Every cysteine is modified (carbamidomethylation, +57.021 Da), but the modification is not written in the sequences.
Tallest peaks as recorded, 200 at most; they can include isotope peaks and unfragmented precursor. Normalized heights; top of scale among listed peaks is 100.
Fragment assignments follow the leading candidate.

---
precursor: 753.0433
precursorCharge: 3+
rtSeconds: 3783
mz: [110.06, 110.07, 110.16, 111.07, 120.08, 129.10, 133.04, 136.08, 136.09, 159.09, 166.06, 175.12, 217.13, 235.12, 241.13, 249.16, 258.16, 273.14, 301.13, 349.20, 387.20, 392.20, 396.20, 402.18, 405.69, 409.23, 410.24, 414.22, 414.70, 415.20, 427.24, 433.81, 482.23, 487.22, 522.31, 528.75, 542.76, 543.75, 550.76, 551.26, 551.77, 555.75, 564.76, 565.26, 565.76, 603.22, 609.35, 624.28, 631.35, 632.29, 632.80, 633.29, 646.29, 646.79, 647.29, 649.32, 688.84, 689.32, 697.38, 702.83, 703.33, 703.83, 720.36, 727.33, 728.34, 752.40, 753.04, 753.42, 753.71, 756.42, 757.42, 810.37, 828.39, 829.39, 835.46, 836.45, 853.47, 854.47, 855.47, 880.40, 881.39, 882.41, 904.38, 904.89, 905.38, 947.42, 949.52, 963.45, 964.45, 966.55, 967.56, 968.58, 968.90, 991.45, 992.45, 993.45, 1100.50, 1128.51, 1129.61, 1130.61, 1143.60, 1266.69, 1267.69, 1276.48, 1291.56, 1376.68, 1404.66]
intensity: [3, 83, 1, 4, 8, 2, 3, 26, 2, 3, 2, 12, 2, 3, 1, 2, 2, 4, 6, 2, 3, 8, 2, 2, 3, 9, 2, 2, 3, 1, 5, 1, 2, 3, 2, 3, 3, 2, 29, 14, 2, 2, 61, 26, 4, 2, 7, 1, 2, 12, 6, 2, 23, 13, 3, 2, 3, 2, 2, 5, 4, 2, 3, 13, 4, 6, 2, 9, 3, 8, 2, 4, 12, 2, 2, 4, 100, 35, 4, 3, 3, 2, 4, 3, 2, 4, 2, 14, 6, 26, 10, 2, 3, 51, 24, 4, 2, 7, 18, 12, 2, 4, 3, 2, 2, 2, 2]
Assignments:
175.12,y1 +R
409.23,y3 +PH
522.31,y4 +L
609.35,y5 +S
756.42,y6 +F
853.47,y7 +P
427.24,y7(2+)
966.55,y8 +L
1129.61,y9 +Y
258.16,b2 +TR
387.20,b3 +E
727.33,b6 +PQD
828.39,b7 +T
414.70,b7(2+)
991.45,b8 +Y
1128.51,b9 +H
564.76,b9(2+)
1291.56,b10 +Y
646.29,b10(2+)
1404.66,b11 +L
702.83,b11(2+)
392.20,y3-NH3
835.46,y7-H2O
836.45,y7-NH3
949.52,y8-NH3
241.13,b2-NH3
810.37,b7-H2O
405.69,b7-H2O(2+)
487.22,b8-H2O(2+)
555.75,b9-H2O(2+)
963.45,a8
753.04,prec(3+)
235.12,PH internal
273.14,YH-CO internal
301.13,YH internal
402.18,TYH internal
414.22,HYL internal
110.07,immonium H
120.08,immonium F
136.08,immonium Y
111.07,immonium H 13C
410.24,y3 13C
415.20,b7(2+) 13C
565.26,b9(2+) 13C
565.76,b9(2+) 13C2
646.79,b10(2+) 13C
647.29,b10(2+) 13C2
703.33,b11(2+) 13C
703.83,b11(2+) 13C2
728.34,b6 13C
757.42,y6 13C
829.39,b7 13C
854.47,y7 13C
855.47,y7 13C2
964.45,a8 13C
967.56,y8 13C
992.45,b8 13C
993.45,b8 13C2
1130.61,y9 13C
Peptide: TREPQDTYHYLPFSLPHR [very high]
Chemical formula: C103H149N29O29
Protein match: Clusterin (CLU, P10909)
Position in protein: 197-214
Protein's organism: Homo sapiens
Neutral mass: 2256.108 Da
Peptide ends: one end was not made by the enzyme
Residues whose order the peaks leave open: T1-R2, P4-D6, P16-H17

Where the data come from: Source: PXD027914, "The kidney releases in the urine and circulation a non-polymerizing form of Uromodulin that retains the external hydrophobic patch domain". Derived from Homo sapiens. The proteins had been digested by trypsin. Precursor fragmentation: HCD.